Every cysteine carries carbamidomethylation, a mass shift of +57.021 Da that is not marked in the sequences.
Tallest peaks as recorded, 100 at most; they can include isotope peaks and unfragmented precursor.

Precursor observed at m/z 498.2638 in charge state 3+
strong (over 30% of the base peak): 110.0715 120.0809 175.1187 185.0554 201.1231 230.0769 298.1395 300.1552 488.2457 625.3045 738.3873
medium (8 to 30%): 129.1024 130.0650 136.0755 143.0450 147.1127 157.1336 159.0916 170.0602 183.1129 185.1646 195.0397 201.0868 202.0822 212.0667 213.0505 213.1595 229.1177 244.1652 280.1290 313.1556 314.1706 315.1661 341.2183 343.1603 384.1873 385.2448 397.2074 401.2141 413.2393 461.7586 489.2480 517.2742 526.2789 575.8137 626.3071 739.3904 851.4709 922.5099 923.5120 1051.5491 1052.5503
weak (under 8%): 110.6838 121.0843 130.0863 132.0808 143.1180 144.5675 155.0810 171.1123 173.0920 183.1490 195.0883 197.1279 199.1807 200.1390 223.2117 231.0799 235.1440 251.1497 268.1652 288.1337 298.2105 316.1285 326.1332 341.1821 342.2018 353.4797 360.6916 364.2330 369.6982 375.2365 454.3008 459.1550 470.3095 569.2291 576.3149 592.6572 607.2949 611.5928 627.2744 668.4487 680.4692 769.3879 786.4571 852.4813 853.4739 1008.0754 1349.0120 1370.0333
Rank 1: DNIVEAIIHSPER [99%]
Mods: none | Share of listed intensity explained: 65% | Protein: Importin 7 (ipo7, A0A8C4EP22) | Protein positions: 93-105 | Species: Dicentrarchus labrax | Observed mass: 1491.770 Da | Order taken from the database: D1-N2, P11-E12
Peak identities:
- y1, 175.1187
- y3, 401.2141
- y4, 488.2457
- y5, 625.3045
- y5 2+, 313.1556
- y6, 738.3873
- y6 2+, 369.6982
- y7, 851.4709
- y8, 922.5099
- y8 2+, 461.7586
- y9, 1051.5491
- y9 2+, 526.2789
- y10 2+, 575.8137
- b2, 230.0769
- b3, 343.1603
- y3-NH3, 384.1873
- y5-H2O, 607.2949
- y6-H2O 2+, 360.6916
- y9-H2O 2+, 517.2742
- b2-H2O, 212.0667
- b2-NH3, 213.0505
- b3-NH3, 326.1332
- a2, 202.0822
- a3, 315.1661
- int. EA-CO, 173.0920
- int. IV-CO, 185.1646
- int. EA, 201.0868
- int. VE-CO, 201.1231
- int. IV, 213.1595
- int. VE, 229.1177
- int. IH, 251.1497
- int. AII, 298.2105
- int. VEA, 300.1552
- int. EAI, 314.1706
- int. IVE, 342.2018
- int. IIH, 364.2330
- int. IVEA, 413.2393
- imm. H, 110.0715
- b2 isotope, 231.0799
- y4 isotope, 489.2480
- y10 2+ isotope, 576.3149
- y5 isotope, 626.3071
- y6 isotope, 739.3904
- y7 isotope, 852.4813
- y8 isotope, 923.5120
- y9 isotope, 1052.5503

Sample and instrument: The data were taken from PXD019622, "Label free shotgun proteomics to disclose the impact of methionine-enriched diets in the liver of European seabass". Species: Dicentrarchus labrax. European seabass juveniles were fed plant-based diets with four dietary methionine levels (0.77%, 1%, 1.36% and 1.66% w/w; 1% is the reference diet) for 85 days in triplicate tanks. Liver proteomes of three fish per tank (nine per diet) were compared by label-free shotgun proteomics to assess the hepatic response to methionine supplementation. Conditions of this sample: material: liver; time: 85 days of feeding. Protein cleavage by trypsin. Instrument: Q Exactive.